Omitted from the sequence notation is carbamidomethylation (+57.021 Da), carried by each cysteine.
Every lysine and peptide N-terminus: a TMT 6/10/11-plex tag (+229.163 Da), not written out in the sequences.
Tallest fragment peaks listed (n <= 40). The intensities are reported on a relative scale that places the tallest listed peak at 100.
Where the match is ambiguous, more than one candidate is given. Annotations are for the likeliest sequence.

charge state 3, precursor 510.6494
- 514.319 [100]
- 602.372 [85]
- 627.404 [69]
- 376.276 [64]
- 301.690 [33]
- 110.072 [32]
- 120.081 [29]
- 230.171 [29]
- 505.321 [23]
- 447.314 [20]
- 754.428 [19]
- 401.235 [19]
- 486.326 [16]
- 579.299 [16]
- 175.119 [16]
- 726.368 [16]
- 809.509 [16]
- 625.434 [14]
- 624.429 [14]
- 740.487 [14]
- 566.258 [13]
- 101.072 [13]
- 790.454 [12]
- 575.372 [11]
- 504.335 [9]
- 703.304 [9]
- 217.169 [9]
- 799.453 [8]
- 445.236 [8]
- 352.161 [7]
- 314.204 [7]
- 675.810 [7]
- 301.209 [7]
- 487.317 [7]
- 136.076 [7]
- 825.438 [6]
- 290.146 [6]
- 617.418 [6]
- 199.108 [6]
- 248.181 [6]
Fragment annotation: 376.276 is y1 +K; 505.321 is y2 +E; 602.372 is y3 +P; 301.690 is y3++; 790.454 is y5 +ST; 401.235 is b2 +GN; 514.319 is b3 +I; 627.404 is b4 +I; 740.487 is b5 +I; 809.509 is b6-H2O; 486.326 is a3; 199.108 is int TP; 230.171 is cleaved tag
Sequences that fit:
1. GNIIISTPEK (0.99)
Elemental formula: C63[13C]8H122N14[15N]2O20; Calculated mass: 1528.9230 Da; Error: +2.2 ppm; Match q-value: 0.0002; Protein match: U5 small nuclear ribonucleoprotein 200 kDa helicase (Snrnp200, F1LNJ2); Protein positions: 1425-1434; Species: Rattus norvegicus
Likely co-fragmented peptide: DYAFVHFEDR (3+), giving 175.119 is y1; 290.146 is y2; 566.258 is y4; 579.299 is b3; 726.368 is b4; 825.438 is b5

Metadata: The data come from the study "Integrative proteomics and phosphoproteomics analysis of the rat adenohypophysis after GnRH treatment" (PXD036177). Organism of origin: Rattus norvegicus. Peptides were produced with trypsin as the protease. The measurements used Q Exactive HF as the mass spectrometer and HCD for fragmentation.